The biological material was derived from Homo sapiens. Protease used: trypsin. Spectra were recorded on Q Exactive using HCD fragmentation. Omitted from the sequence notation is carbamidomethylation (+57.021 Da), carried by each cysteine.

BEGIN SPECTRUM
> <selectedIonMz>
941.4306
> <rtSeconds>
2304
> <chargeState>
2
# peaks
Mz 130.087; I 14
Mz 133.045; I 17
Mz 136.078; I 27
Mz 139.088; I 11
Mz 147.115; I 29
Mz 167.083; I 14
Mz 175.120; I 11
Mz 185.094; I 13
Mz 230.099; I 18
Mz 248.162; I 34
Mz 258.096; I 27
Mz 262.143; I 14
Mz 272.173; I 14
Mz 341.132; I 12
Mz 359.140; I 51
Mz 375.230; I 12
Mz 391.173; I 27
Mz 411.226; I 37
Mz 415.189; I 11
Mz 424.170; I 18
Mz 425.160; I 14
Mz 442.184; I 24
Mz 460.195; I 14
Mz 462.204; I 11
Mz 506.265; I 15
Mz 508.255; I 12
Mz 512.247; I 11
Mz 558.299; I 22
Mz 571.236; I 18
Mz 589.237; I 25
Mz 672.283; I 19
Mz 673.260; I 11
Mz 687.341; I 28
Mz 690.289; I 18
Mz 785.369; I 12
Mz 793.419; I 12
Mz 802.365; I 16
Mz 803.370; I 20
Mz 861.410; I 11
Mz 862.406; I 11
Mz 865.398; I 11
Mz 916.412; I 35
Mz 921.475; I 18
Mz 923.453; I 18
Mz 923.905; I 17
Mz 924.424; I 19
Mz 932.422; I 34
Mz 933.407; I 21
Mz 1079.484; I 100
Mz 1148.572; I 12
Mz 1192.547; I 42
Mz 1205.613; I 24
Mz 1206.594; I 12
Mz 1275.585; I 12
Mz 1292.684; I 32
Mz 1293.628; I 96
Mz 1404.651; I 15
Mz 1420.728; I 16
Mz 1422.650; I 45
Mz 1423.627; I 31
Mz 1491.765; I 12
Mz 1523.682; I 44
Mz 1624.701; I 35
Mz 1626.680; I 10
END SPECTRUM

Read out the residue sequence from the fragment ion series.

The precursor m/z of 941.4306 at charge 2+ translates to a neutral mass of 1880.847 Da.

y series, read from the C-terminus, beginning at water plus a proton (19.018):
y1 147.115: +128.097 = K
y2 248.162: +101.047 = T
y3 411.226: +163.064 = Y
y4 558.299: +147.073 = F
y5 687.341: +129.042 = E
y6 802.365: +115.024 = D
y7 916.412: +114.047 = N
y8 1079.484: +163.072 = Y
y10 1293.628: +214.144 = a gap that could be L/I + T
Mass difference, last y ion to MH+: 588.23 = a gap (residues unknown)

b-ion ladder, read starting at the N-terminus, from a single proton (1.007):
b2 258.096: +257.089 = a gap that could be C(+57.02) + P, or E + Q
b3 359.140: +101.044 = T
b4 460.195: +101.055 = T
b5 589.237: +129.042 = E
b6 690.289: +101.052 = T
b7 803.370: +113.081 = L/I

Reading, N- to C-terminus: <257.089>TTETLYNDEFYTK (unresolved stretches are given as masses). L = Leu or Ile.

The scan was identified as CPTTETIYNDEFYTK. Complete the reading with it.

C[+57.0215]P weighs 257.083, for the gap of 257.089.
Calculated mass 1880.814 Da; observed 1880.847 Da.

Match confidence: 0.99
Marked peaks: 130.09 = y(1)-NH3; 133.05 = a(1); 136.08 = Y immonium; 147.12 = y(1); 230.10 = a(2); 248.16 = y(2); 258.10 = b(2); 341.13 = b(3)-H2O; 359.14 = b(3); 411.23 = y(3); 442.18 = b(4)-H2O; 460.20 = b(4); 558.30 = y(4); 589.24 = b(5); 672.28 = b(6)-H2O; 687.34 = y(5); 690.29 = b(6); 785.37 = b(7)-H2O; 802.37 = y(6); 803.37 = b(7); 861.41 = y(14)(2+); 916.41 = y(7); 932.42 = precursor-H2O(2+); 1079.48 = y(8); 1192.55 = y(9); 1275.59 = y(10)-H2O; 1293.63 = y(10); 1404.65 = y(11)-H2O; 1422.65 = y(11); 1523.68 = y(12)